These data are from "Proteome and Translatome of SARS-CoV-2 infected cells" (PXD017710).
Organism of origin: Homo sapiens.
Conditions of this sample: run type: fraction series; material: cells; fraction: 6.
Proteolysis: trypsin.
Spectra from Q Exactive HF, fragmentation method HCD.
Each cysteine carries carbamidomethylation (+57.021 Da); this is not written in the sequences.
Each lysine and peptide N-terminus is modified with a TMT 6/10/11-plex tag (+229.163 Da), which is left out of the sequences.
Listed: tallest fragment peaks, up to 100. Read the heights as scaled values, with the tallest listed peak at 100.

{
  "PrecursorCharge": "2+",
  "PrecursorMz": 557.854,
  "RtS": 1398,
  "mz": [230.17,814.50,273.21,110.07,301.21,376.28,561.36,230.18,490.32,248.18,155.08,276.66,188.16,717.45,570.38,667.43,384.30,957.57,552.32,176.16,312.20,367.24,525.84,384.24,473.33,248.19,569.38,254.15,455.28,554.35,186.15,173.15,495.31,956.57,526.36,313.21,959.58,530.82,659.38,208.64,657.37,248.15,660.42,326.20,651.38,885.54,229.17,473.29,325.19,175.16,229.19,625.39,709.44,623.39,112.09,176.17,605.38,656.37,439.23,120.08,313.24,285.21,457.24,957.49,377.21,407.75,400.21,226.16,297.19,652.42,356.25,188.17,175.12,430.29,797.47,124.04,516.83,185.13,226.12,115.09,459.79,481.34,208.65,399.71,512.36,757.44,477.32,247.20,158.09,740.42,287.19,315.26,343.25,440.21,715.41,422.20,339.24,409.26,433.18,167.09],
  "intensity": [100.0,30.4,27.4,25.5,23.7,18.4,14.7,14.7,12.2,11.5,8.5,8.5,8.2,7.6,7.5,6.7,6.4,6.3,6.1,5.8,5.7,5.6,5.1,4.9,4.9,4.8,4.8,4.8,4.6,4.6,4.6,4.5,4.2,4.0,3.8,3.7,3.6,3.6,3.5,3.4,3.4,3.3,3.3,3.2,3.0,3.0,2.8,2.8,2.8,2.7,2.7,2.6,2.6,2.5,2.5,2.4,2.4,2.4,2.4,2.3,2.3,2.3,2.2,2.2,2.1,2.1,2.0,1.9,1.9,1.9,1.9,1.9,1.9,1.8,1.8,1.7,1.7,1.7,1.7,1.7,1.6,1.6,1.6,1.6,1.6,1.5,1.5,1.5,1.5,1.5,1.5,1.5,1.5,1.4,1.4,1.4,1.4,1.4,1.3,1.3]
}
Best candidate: APGVANK [near certain, 99%]
PTMs: only the fixed ones
Chemical formula: C44[13C]8H89N11[15N]2O13
Calculated monoisotopic mass: 1113.6912 Da
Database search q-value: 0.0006
Species: Homo sapiens
Observed mass: 1113.693 Da
Explained peaks:
230.17	whole tag
254.15	internal PGV
273.21	a1
301.21	b1
325.19	internal PGVA
376.28	y1
407.75	y6^2
439.23	internal PGVAN
455.28	b3
473.29	y2-NH3
490.32	y2
526.36	a4
554.35	b4
561.36	y3
625.39	b5
660.42	y4
717.45	y5
797.47	y6-NH3
814.50	y6